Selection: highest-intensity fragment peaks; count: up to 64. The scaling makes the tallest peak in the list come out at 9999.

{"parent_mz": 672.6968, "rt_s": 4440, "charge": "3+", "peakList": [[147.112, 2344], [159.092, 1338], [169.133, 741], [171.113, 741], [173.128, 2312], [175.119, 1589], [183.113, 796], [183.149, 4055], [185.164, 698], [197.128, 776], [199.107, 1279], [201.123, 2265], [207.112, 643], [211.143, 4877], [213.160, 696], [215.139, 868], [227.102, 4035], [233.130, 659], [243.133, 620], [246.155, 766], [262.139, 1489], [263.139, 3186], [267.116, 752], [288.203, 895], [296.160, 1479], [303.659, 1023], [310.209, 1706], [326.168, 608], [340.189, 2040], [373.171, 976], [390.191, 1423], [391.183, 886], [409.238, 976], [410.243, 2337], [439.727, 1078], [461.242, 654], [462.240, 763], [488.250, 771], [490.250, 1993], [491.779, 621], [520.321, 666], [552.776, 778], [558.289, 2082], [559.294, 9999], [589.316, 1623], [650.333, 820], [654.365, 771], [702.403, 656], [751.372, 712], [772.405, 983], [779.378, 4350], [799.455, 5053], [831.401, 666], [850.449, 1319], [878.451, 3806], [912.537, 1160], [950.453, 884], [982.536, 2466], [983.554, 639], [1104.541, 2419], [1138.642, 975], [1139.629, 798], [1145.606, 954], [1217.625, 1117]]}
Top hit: GH[Carbamidomethyl]RIEEVPELPLVVEDK
Conf.: 55%
Could also be: GHRIE[Carbamidomethyl]EVPELPLVVEDK - 10%; [Carbamidomethyl]-GHRIEEVPELPLVVEDK - 5%
Localization is not certain.
Observed mass: 2015.069 Da
Peak labels under the best match: {"y1": 147.112, "y2": 262.139, "internal-PLV": 310.209, "internal-EVP": 326.168, "internal-PEL": 340.189, "y3-H2O": 373.171, "b6++": 390.191, "y3": 391.183, "b7++": 439.727, "b8++": 488.250, "y4": 490.250, "b9++": 552.776, "y5": 589.316, "b5": 650.333, "y6": 702.403, "b6": 779.378, "y7": 799.455, "a7": 850.449, "b7": 878.451, "y8": 912.537, "b9": 1104.541, "y10": 1138.642, "b10": 1217.625}

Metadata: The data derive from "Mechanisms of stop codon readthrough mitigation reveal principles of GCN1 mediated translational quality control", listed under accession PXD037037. Organisms in this study: Caenorhabditis elegans and Homo sapiens. Protease for the digest: trypsin. The mass spectrometer used was Q Exactive HF, with HCD as the fragmentation method.